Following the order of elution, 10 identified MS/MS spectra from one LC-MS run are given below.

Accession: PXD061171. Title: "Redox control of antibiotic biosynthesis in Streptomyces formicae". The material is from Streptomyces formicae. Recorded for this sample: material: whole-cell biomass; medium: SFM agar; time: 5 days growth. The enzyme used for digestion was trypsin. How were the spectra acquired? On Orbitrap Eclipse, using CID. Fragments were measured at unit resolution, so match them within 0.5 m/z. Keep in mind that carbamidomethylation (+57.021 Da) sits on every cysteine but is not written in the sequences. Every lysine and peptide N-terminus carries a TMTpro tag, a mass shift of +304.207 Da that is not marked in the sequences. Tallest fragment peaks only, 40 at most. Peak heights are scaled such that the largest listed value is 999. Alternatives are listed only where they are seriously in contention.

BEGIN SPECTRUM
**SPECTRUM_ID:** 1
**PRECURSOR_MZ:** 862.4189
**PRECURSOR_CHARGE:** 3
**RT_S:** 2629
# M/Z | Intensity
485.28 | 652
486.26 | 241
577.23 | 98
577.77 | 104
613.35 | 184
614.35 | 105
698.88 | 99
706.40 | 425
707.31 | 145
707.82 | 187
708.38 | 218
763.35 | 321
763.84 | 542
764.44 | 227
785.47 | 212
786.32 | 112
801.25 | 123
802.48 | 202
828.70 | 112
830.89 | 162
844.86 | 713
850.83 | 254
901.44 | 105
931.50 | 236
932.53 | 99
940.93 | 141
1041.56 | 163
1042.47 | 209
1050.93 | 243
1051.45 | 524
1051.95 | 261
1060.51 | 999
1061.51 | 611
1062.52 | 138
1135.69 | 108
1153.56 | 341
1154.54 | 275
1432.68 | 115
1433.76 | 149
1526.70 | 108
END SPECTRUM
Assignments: y5 485.28, y7 +GA 613.35, y9 +GD 785.47, y13 1153.56, y13 2+ 577.77, y17 2+ 763.84, y21 2+ 940.93, b4 706.40, b7 +PGA 931.50, b8 +E 1060.51, b12 1432.68, b14 2+ +PA 801.25, b20 2+ 1051.45, b12-H2O 2+ 707.82, y5 iso1 486.26, b4 iso1 707.31, y9 iso1 786.32, b7 iso1 932.53, b8 iso1 1061.51, y13 iso1 1154.54
Peptide call: QSADPGAEPSTSPAEAGDGAPAAAR
Assignment confidence: fairly high, 90%
Error: +0.9 ppm
Organism: Streptomyces formicae

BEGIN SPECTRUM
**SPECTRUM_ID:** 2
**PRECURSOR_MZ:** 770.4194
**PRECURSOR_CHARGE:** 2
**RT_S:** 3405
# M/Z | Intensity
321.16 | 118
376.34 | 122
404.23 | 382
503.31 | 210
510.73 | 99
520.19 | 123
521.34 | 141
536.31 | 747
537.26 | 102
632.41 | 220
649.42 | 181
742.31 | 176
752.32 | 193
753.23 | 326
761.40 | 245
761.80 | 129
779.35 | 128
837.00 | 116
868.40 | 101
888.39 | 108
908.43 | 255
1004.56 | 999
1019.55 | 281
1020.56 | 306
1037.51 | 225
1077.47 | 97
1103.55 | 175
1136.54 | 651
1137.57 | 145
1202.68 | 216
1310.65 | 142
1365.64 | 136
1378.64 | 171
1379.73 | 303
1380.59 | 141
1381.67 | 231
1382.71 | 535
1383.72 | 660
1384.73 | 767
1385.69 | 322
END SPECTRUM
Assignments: y4 536.31, y6 +QD 779.35, y7 +E 908.43, y8 +E 1037.51, y9 +V 1136.54, b1 +V 404.23, b2 +V 503.31, b3 +E 632.41, b6 +EQD 1004.56, b7 +V 1103.55, b8 +V 1202.68, b9 +Y 1365.64, y2-NH3 321.16, y8-H2O 1019.55, a1 376.34, y4 iso1 537.26, y9 iso1 1137.57
Peptide call: VVEEQDVVYR
Assignment confidence: high, 99%
Error: -1.5 ppm
Organism: Streptomyces formicae

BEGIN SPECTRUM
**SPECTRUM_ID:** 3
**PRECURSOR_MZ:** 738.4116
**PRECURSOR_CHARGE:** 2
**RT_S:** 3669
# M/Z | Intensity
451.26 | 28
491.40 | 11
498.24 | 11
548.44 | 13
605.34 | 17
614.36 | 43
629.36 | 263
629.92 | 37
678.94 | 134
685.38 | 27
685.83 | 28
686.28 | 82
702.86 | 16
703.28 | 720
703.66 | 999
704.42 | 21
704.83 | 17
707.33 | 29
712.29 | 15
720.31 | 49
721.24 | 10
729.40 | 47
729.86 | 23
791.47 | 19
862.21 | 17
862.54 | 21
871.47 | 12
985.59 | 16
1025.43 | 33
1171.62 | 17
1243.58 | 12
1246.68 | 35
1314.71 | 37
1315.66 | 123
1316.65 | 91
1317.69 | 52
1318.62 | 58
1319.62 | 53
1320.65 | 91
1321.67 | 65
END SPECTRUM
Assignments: y1 +K 451.26, y2 +Y 614.36, y3 +A 685.38, b3 +GEN 605.34, b5 +WA 862.54, b6 +Y 1025.43, p-H2O 2+ 729.40
Peptide call: GENWAYK
Assignment confidence: fairly high, 90%
Error: +1.4 ppm
Organism: Streptomyces formicae

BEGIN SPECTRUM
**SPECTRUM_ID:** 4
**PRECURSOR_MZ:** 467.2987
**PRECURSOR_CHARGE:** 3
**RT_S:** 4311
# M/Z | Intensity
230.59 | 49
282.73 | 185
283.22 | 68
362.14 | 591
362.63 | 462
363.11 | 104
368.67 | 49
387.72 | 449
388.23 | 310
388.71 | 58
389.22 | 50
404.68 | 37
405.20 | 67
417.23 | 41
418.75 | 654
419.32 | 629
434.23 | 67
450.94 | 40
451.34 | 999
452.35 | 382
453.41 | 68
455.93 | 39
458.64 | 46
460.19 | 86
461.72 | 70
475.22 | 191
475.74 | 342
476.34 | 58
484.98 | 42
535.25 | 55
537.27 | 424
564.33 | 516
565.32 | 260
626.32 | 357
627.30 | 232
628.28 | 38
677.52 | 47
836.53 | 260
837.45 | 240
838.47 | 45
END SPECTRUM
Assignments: y1 +K 451.34, y2 +L 564.33, y2 2+ 282.73, y3 +L 677.52, y4 2+ +P 387.72, b3 +SAY 626.32, b4 2+ +P 362.14, b5 +L 836.53, b5 2+ 418.75, b6 2+ +L 475.74, y1-NH3 434.23, y1 iso1 452.35
Peptide call: SAYPLLK
Assignment confidence: high, 99%
Error: +0.8 ppm
Organism: Streptomyces formicae

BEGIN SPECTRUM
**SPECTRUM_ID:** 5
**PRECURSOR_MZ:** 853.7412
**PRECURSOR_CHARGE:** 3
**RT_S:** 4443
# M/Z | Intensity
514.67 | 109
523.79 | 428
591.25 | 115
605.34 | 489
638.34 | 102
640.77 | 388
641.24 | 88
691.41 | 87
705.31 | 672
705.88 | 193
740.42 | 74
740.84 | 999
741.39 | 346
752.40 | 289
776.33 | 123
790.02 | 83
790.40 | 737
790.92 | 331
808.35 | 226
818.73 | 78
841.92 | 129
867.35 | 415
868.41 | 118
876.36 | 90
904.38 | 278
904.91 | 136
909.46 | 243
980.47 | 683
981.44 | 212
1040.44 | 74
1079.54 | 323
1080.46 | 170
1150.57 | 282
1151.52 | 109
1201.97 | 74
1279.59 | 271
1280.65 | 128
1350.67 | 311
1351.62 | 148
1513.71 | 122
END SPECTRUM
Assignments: y6 638.34, y7 +N 752.40, y8 +D 867.35, y9 +I 980.47, y10 +V 1079.54, y11 +A 1150.57, y12 +E 1279.59, y13 +A 1350.67, y14 +Y 1513.71, y16 2+ +TH 876.36, b4 808.35, b5 +T 909.46, b6 2+ +H 523.79, b7 2+ +Y 605.34, b8 2+ +A 641.24, b9 2+ +E 705.31, b10 2+ +A 740.84, b13 2+ +VID 904.38, b16 2+ +NGT 1040.44, b11 2+ or b4-H2O 790.40, y8 iso1 868.41, y9 iso1 981.44, y10 iso1 1080.46, y11 iso1 1151.52, y13 iso1 1351.62
Peptide call: MENETHYAEAVIDNGTFGTR
Assignment confidence: high, 99%
Error: -0.6 ppm
Organism: Streptomyces formicae

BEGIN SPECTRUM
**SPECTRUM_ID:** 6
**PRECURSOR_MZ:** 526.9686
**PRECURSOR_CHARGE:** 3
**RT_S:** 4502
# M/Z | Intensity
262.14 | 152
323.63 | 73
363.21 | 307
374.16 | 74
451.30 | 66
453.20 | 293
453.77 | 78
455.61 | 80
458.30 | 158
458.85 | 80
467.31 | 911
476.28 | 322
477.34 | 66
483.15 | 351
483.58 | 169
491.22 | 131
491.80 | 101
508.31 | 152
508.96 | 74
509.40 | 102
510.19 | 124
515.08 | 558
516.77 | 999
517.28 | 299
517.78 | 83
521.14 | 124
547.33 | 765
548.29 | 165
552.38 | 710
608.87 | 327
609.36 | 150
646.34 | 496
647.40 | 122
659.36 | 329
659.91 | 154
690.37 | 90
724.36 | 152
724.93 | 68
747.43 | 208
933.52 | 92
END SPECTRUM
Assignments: y2 +SR 262.14, y3 +T 363.21, y4 +L 476.28, y5 +A 547.33, y6 +V 646.34, y6 2+ 323.63, b4 690.37, b5 +G 747.43, b5 2+ 374.16, b6 +W 933.52, b6 2+ 467.31, b7 2+ +V 516.77, b8 2+ +A 552.38, b9 2+ +L 608.87, b10 2+ +T 659.36, y4-H2O or b6-H2O 2+ 458.30, p-H2O 3+ 521.14, y5 iso1 548.29, y6 iso1 647.40
Peptide call: ISGQGWVALTSR
Assignment confidence: high, 99%
Error: -0.7 ppm
Organism: Streptomyces formicae

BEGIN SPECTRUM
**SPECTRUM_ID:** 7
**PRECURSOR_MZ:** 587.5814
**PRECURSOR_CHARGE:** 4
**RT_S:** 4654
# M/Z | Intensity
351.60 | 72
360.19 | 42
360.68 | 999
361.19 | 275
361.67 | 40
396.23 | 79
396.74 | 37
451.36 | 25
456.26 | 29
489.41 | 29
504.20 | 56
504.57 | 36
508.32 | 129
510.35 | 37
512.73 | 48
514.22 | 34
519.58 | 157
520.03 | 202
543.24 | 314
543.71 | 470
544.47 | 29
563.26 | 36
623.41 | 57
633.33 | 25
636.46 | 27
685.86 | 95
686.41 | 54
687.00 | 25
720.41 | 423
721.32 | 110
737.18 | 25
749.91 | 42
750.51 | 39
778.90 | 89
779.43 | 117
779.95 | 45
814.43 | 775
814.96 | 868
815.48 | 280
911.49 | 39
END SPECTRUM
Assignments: y1 +K 451.36, y2 +G 508.32, y3 +D 623.41, y4 +P 720.41, y4 2+ 360.68, b11 2+ 685.86, b12 2+ +W 779.43, b13 2+ +A 814.43, y4 iso1 721.32
Peptide call: AAATHYLLGPAWAPDGK
Assignment confidence: fairly high, 90%
Error: -0.7 ppm
Organism: Streptomyces formicae

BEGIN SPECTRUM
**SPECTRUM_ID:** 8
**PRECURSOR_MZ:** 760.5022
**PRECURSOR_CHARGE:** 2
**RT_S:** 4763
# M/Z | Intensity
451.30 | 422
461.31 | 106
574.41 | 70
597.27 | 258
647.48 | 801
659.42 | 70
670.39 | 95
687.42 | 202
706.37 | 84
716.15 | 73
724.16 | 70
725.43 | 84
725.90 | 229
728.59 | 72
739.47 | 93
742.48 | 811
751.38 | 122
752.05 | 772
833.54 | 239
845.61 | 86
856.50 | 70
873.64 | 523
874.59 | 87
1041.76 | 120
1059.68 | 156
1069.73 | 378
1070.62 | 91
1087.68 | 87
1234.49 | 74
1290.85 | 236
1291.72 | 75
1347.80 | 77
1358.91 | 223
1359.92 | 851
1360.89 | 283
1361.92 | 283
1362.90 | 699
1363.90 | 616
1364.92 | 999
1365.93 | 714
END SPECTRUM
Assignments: y1 +K 451.30, y3 +PV 647.48, y4 +W 833.54, y6 +LL 1059.68, b1 +R 461.31, b2 +L 574.41, b3 +L 687.42, b4 +W 873.64, b6 +PV 1069.73, b3-NH3 670.39, b4-NH3 856.50, a3 659.42, a4 845.61, a6 or y6-H2O 1041.76, p-H2O 2+ 751.38, b4 iso1 874.59, b6 iso1 1070.62
Peptide call: RLLWPVK
Assignment confidence: high, 99%
Error: +0.2 ppm
Organism: Streptomyces formicae

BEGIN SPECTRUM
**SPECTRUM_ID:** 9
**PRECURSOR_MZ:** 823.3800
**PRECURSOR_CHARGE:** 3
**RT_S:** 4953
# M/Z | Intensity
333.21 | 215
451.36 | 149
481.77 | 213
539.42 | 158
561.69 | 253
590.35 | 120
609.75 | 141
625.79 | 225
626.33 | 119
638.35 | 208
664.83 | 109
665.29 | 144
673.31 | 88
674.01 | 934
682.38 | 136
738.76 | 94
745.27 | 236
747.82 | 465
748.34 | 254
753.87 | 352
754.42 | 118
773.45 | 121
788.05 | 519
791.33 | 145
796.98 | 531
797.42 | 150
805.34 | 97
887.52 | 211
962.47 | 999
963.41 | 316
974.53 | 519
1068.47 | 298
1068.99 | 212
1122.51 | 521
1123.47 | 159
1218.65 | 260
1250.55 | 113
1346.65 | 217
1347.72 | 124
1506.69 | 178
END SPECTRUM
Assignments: y3 +GTR 333.21, y6 +SGI 590.35, y9 +PDC 962.47, y9 2+ 481.77, y10 +C 1122.51, y10 2+ 561.69, y12 +GA 1250.55, y12 2+ 625.79, y14 2+ +PF 747.82, y15 2+ +S 791.33, b2 +SF 539.42, b3 +S 626.33, b4 +F 773.45, b5 +N 887.52, b6 +S 974.53, b8 +PF 1218.65, b9 2+ +G 638.35, b10 +A 1346.65, b10 2+ 674.01, b11 +C 1506.69, b11 2+ 753.87, b17 2+ 1068.47, b10-H2O 2+ 664.83, y9 iso1 963.41, y10 iso1 1123.47, b10 iso1 1347.72
Peptide call: SFSFNSPFGACPDCSGIGTR
Assignment confidence: high, 99%
Error: -1.6 ppm
Organism: Streptomyces formicae

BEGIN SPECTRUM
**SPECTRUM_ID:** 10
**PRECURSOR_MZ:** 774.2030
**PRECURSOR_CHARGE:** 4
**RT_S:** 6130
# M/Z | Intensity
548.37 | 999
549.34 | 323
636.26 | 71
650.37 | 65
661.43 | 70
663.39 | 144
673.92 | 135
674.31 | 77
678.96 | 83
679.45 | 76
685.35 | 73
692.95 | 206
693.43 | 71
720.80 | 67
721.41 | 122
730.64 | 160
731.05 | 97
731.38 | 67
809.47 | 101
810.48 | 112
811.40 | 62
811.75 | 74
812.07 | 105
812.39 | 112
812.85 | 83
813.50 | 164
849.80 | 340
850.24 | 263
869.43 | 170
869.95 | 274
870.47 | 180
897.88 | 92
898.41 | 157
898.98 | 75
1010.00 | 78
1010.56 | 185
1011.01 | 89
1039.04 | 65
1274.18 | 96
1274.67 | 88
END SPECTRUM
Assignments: y2 +PK 548.37, y3 +D 663.39, b14 2+ 1010.56, b19 2+ 1274.18, y2 iso1 549.34
Peptide call: GGGDELIKVEEGLLGIELDPK
Assignment confidence: fairly high, 90%
Error: +1.2 ppm
Organism: Streptomyces formicae